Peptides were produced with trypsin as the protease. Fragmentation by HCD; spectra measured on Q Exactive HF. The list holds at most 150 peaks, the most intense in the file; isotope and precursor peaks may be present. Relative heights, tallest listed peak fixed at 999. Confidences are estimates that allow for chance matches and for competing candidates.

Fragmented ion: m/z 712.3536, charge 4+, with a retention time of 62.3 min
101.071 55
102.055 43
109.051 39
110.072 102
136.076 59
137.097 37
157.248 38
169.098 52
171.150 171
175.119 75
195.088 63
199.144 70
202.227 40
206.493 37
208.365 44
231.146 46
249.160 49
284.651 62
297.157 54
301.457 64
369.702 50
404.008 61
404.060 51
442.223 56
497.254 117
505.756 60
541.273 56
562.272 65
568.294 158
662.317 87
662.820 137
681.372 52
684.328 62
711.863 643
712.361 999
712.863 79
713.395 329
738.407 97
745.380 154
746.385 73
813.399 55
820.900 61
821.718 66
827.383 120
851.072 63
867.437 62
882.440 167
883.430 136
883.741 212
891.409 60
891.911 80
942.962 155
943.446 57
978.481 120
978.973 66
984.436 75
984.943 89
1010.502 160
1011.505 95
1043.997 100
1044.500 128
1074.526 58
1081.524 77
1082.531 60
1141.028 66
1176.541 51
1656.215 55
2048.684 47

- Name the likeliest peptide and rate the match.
  VVPAQAGHMAPMRPSYSAQEGLAGHQR
Estimated confidence: 99%

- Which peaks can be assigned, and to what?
  y1 (175.119), y4 (497.254), y5 (568.294), y5++ (284.651), y6 (681.372), y7 (738.407), y7++ (369.702), y8 (867.437), y17++ (942.962), y18++ (978.481), y19++ (1043.997), y21++ (1141.028), y22++ (1176.541), y23+++ (827.383), y24+++ (851.072), y25+++ (883.430), y25++++ (662.820), b2 (199.144), b21-H2O++ (1074.526), a2 (171.150), PA internal (169.098), GH internal (195.088), PAQ internal (297.157), PAQAGH internal (562.272), imm Q (101.071), imm E (102.055), imm H (110.072), imm Y (136.076), y19++ isotope (1044.500)